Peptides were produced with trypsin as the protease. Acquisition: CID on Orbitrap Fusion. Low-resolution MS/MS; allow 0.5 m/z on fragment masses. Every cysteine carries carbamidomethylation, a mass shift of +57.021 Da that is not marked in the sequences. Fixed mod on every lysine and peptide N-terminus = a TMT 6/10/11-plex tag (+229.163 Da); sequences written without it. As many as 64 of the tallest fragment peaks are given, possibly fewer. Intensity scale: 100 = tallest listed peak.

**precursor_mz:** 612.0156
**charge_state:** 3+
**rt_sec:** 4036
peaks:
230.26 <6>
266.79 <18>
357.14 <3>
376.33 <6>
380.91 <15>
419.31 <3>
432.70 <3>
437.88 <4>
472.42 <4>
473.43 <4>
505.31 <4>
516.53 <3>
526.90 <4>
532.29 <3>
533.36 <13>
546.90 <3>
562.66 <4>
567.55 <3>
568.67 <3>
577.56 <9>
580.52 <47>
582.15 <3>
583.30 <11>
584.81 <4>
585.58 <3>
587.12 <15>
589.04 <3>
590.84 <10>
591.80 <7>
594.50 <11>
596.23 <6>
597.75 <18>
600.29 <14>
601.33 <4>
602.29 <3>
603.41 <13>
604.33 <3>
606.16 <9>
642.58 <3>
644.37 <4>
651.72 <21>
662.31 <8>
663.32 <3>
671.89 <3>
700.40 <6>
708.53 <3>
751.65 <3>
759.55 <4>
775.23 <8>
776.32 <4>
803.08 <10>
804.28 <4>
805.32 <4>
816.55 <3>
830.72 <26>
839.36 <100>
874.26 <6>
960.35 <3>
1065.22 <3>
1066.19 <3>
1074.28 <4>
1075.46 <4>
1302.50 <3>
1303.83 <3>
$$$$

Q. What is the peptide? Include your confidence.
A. STDELVAEVEKR
Reliability: 0.99

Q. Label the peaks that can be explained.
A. 830.72 b11++, 651.72 b10++ or y9++, 266.79 y2++, 587.12 y8++ or b9++, 380.91 y4++, 533.36 b3, 606.16 prec-H2O+++, 775.23 b5, 662.31 b4, 874.26 b6, 759.55 y11++, 776.32 b5 isotope, 505.31 a3, 437.88 b6++, 532.29 y2, 663.32 b4 isotope, 1302.50 b10, 960.35 y6

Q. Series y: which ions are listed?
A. y2, y4, y6 and y11.

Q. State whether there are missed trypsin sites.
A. Total missed: 1 (after K11).